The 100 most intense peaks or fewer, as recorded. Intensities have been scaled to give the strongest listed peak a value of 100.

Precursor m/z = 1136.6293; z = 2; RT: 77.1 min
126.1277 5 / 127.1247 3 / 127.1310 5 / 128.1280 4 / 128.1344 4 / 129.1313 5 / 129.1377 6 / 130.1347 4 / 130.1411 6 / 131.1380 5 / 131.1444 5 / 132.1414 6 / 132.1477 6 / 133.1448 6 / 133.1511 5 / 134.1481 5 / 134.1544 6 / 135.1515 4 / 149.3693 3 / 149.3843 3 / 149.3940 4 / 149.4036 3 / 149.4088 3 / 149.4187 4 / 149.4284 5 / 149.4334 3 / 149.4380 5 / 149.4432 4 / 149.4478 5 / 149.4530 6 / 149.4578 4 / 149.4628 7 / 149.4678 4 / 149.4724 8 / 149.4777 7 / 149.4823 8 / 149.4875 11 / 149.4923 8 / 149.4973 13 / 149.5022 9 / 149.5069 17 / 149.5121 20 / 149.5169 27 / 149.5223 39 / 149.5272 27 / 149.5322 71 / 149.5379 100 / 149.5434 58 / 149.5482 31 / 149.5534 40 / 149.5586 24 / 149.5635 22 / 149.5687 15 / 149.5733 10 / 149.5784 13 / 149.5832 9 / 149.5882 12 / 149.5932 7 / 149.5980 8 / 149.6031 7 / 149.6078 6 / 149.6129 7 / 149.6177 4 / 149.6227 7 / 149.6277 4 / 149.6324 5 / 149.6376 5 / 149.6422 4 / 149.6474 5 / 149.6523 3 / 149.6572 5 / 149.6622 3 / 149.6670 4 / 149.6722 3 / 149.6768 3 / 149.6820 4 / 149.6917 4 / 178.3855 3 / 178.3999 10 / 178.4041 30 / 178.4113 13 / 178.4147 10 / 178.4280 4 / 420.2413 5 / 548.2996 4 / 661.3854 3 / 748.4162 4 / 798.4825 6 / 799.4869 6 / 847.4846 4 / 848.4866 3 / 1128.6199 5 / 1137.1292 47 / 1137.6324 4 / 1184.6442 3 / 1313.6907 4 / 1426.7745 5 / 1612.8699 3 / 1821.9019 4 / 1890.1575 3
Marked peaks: 798.4825 -> y8+, 420.2413 -> b1+, 548.2996 -> b2+, 661.3854 -> b3+, 748.4162 -> b4+, 847.4846 -> b5+, 126.1277 -> tag reporter, 127.1247 -> tag reporter, 127.1310 -> tag reporter, 128.1280 -> tag reporter, 128.1344 -> tag reporter, 129.1313 -> tag reporter, 129.1377 -> tag reporter, 130.1347 -> tag reporter, 130.1411 -> tag reporter, 131.1380 -> tag reporter, 131.1444 -> tag reporter, 132.1414 -> tag reporter, 132.1477 -> tag reporter, 133.1448 -> tag reporter, 133.1511 -> tag reporter, 134.1481 -> tag reporter, 134.1544 -> tag reporter, 135.1515 -> tag reporter, 799.4869 -> y8+ iso1, 848.4866 -> b5+ iso1
Matches:
1. (+304.21)-DQLSVLENGVDIVVGTPGR | 90%
Error: +2.0 ppm
Intensity explained: 12%
Backbone bonds with an ion: 6 of 18
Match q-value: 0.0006

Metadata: Derived from Homo sapiens. The sample was digested using trypsin. Instrument: Orbitrap Fusion Lumos; fragmentation: HCD.